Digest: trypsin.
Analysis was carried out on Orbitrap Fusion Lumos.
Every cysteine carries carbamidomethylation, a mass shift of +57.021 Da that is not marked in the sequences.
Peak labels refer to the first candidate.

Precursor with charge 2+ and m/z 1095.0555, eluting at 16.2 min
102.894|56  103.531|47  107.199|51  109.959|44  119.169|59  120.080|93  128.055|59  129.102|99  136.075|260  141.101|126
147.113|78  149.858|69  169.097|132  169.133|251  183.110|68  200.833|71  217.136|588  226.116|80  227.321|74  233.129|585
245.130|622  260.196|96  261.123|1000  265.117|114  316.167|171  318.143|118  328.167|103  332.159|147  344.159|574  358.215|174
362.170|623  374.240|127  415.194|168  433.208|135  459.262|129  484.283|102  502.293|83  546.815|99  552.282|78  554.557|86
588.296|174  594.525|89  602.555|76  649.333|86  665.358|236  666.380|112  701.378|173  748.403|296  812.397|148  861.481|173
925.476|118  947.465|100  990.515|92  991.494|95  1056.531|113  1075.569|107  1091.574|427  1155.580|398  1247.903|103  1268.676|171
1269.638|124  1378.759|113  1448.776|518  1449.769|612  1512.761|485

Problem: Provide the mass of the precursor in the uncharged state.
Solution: Using (m/z − 1.00728) × 2, the mass is 2188.096 Da.

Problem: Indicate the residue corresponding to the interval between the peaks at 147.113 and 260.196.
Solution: The distance between the peaks is 113.083, which fits the residue mass of leucine or isoleucine (L/I), 113.084.

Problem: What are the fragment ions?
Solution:
ion	m/z
int(PYT)	362.170
b2+	245.130
y12-CH4SO+ 13C	1449.769
a2+	217.136
int(PYT-H2O)	344.159
y12-CH4SO+	1448.776
y12+	1512.761
y9-CH4SO+	1091.574
y9+	1155.580
immonium Y	136.075
y5+	665.358
int(PFLTE)	588.296
y7-CH4SO+	861.481
b3+	316.167
y10+	1268.676
y6+	812.397
int(APY)	332.159
int(APYT)	433.208
y3+	374.240
y7+	925.476
y4-H2O+	484.283
y1-H2O+	129.102
y2+	260.196
immonium F	120.080
y8-CH4SO+	990.515
y4+	502.293
y1+	147.113

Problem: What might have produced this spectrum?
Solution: LMAPYTPFLTELM[Oxidation]YQNLK (0.99)

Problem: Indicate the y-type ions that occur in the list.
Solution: y1, y2, y3, y4, y5, y6, y7, y9, y10 and y12.

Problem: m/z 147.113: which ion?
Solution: That's y1+ at m/z 147.113, in other words the last residue (K), charge 1+.

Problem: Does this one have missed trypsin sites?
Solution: There are none.

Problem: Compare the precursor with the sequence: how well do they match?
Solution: Computed m/z 1095.0547, giving +0.7 ppm error.